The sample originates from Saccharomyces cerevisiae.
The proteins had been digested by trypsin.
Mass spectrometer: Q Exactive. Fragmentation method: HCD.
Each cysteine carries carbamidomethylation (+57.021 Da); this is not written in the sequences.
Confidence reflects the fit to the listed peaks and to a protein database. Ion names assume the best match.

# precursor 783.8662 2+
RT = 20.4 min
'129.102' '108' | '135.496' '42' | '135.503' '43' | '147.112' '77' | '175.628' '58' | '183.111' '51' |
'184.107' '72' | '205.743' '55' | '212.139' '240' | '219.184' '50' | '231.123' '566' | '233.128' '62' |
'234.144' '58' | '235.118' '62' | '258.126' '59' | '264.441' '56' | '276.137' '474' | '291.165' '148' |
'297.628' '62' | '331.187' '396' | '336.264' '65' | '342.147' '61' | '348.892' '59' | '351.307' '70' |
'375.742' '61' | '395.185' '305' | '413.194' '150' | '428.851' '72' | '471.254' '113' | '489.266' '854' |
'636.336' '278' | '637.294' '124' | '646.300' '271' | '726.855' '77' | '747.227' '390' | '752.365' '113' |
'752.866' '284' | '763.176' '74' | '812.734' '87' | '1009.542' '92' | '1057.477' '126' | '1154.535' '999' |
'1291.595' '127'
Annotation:
147.112 → y1
234.144 → y2
291.165 → y3
489.266 → y5
636.336 → y6
1057.477 → y9
1154.535 → y10
1291.595 → y11
646.300 → y11^2
276.137 → b2
413.194 → b3
129.102 → y1-H2O
471.254 → y5-H2O
637.294 → y11-H2O^2
212.139 → b2-CH4SO
258.126 → b2-H2O
395.185 → b3-H2O
235.118 → int(HP)
Putative IDs:
* M(ox)KHPYEEFPTGSK	99%
Molecular formula: C70H103N17O22S | Precursor error: -0.4 ppm | Intensity explained: 60% | Bonds covered: 8 of 12 | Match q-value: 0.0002 | Protein: RNA-binding protein VTS1 (VTS1, Q08831) | Position in protein: 1-13 | Neutral mass: 1565.718 Da